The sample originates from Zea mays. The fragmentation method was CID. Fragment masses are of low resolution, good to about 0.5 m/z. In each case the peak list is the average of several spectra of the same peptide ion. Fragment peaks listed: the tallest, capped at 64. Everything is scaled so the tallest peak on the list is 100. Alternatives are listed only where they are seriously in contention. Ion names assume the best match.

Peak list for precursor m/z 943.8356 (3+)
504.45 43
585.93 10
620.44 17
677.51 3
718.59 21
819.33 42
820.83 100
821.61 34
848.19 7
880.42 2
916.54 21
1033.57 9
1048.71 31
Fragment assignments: 504.45 [y3+] | 585.93 [b8++] | 718.59 [y5+] | 819.33 [y6+] | 820.83 [b12++] | 916.54 [y7-H2O+] | 1033.57 [b7+]
Candidate sequences:
#1 (tmt)-FADLIDEHVEELAALDTVDAGK(tmt) (confidence 90%)
Chemical formula: C120[13C]8H203N27[15N]2O42
Monoisotopic mass: 2828.4849 Da
Matched intensity: 72%
Cleavages seen: 6 of 21